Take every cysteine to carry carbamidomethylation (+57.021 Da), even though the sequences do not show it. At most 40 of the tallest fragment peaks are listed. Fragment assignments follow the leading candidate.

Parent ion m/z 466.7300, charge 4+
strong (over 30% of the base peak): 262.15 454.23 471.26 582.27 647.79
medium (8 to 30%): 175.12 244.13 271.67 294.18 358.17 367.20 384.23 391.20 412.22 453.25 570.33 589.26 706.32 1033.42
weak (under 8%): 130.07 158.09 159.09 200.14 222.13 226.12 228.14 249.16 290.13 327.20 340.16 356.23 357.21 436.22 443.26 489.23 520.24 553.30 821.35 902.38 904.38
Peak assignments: {"175.12": "y1", "262.15": "y2", "391.20": "y3", "520.24": "y4", "706.32": "y5", "821.35": "y6", "489.23": "y7(2+)", "582.27": "y8(2+)", "647.79": "y9(2+)", "244.13": "b2", "358.17": "b3", "471.26": "b4", "570.33": "b5", "158.09": "y1-17", "226.12": "b2-18", "340.16": "b3-18", "453.25": "b4-18", "454.23": "b4-17", "553.30": "b5-17", "443.26": "a4", "200.14": "NL-28 internal", "228.14": "NL internal", "327.20": "NLV internal", "356.23": "KNL internal", "589.26": "MWRD internal", "159.09": "Imm-W"}
Call: DKNLVMWRDWEESR
Confidence: 90%
Chemical formula: C81H122N24O25S
Calculated mass: 1862.8734 Da
Precursor mass error: +9.4 ppm
Source protein: ER membrane protein complex subunit 9 (EMC9, Q9Y3B6)
Residues: 144-157
Taxon: Homo sapiens
Observed mass: 1862.891 Da

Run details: Organism of origin: Homo sapiens. Digestion protease: trypsin. Tandem mass spectra were obtained by HCD.